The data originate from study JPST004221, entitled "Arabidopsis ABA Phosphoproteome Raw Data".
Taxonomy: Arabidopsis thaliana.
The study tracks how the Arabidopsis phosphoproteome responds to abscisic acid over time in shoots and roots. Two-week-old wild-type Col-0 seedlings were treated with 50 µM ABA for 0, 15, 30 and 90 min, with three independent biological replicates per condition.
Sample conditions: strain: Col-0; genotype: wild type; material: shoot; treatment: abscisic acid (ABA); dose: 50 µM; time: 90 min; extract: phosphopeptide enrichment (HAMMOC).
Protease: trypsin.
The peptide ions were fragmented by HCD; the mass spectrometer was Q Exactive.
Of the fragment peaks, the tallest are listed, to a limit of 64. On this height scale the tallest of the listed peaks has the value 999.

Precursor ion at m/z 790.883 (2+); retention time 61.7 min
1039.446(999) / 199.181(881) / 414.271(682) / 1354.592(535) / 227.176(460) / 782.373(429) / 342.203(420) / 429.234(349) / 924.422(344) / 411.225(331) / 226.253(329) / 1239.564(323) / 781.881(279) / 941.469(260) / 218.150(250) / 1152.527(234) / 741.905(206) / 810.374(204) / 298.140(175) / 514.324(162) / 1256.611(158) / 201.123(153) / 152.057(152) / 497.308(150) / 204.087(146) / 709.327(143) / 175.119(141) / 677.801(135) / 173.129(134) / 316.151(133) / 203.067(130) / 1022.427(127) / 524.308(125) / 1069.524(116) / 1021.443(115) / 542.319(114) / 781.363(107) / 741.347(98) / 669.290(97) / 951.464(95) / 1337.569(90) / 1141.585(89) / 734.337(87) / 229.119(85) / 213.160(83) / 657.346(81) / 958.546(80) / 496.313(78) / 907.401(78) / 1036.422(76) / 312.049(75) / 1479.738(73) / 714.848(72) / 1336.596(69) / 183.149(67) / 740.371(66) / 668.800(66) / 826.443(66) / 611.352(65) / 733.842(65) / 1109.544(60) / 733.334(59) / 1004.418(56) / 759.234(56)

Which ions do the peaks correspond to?
y2 at 218.150, y4 at 414.271, y6 at 709.327, y7 at 810.374, y8 at 924.422, y9 at 1039.446, y10 at 1152.527, y11 at 1239.564, y12 at 1354.592, y12²⁺ at 677.801, y13²⁺ at 734.337, b2 at 227.176, b3 at 342.203, b4 at 429.234, b5 at 542.319, b6 at 657.346, y2-NH3 at 201.123, y5-H3PO4 at 497.308, y6-H3PO4 at 611.352, y8-H3PO4 at 826.443, y9-H3PO4 at 941.469, y9-H2O at 1021.443, y9-NH3 at 1022.427, y11-H3PO4 at 1141.585, y12-H3PO4 at 1256.611, y12-NH3 at 1337.569, y12-NH3²⁺ at 669.290, b4-H2O at 411.225, b5-H2O at 524.308, b10-H3PO4 at 1069.524, a2 at 199.181, a5 at 514.324, parent-H2O²⁺ at 781.881, parent-NH3²⁺ at 782.373, internal-DS at 203.067, internal-LD at 229.119, internal-LDS-H2O at 298.140, internal-LDS at 316.151

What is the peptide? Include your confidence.
LLDSIDNTNT(+79.97)PVAK
ID confidence: near certain, 99%
Other possibilities: n/a

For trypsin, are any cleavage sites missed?
It has none.